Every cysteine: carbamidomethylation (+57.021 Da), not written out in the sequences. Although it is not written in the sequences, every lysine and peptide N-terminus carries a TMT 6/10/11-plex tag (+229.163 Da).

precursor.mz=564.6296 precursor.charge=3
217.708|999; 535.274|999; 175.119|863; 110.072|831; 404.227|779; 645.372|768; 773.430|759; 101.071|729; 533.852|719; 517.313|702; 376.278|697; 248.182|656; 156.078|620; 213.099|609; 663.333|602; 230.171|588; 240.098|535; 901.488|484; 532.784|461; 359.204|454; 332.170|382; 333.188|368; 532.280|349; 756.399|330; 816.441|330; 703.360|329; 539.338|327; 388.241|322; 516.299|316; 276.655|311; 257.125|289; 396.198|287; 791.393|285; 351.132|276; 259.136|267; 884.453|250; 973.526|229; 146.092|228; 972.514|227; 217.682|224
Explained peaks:
- y1, 175.119
- y3, 333.188
- y4, 404.227
- y5, 517.313
- y6, 645.372
- y7, 773.430
- y8, 901.488
- b2, 388.241
- b3, 535.274
- b4, 663.333
- b5, 791.393
- y7-NH3, 756.399
- y8-NH3, 884.453
- immonium Q, 101.071
- whole tag, 230.171
Likeliest peptide: ASM(+15.99)QQQQQLASAR - 99%
Theoretical neutral mass: 1690.8624 Da | Precursor mass error: +2.7 ppm | Explained intensity: 45% | Bonds covered: 10 of 12 | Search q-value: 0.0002 | Measured neutral mass: 1690.867 Da

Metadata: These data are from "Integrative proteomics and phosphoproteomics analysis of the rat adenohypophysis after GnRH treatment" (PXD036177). Sample source (organism): Rattus norvegicus. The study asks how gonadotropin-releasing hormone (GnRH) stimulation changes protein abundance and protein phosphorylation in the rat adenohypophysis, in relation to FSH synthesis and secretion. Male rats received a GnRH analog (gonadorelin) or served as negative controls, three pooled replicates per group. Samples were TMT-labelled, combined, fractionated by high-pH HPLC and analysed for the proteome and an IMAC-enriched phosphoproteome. Sample details: material: adenohypophysis; multiplexed conditions: negative control and GnRH (gonadorelin) treated. Protein digestion was performed with trypsin. Instrument: Q Exactive HF (fragmentation by HCD).